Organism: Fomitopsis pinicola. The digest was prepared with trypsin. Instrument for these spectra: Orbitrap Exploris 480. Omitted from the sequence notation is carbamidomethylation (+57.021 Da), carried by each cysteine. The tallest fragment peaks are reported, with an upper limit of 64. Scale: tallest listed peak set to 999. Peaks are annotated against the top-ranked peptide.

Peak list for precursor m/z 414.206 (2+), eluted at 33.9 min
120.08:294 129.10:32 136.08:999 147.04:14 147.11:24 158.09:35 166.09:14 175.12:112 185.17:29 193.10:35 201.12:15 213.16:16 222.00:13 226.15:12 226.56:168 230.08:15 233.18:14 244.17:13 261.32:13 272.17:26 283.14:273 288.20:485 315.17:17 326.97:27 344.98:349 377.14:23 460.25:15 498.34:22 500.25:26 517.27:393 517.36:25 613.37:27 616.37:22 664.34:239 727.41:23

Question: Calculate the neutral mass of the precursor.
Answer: 826.397 Da, the result of (m/z minus 1.00728) times 2.

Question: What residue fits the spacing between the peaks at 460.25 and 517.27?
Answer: The interval measures 57.02 and matches glycine (G), residue mass 57.02.

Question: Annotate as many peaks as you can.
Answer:
  175.12 y1
  288.20 y2
  460.25 y4
  517.27 y5
  664.34 y6
  158.09 y1-NH3
  500.25 y5-NH3
  283.14 a2
  230.08 internal-GGD
  377.14 internal-FGGD
  120.08 immonium F
  136.08 immonium Y

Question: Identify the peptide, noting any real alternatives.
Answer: YFGGDLR 99%

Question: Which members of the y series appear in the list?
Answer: y1, y2, y4, y5 and y6.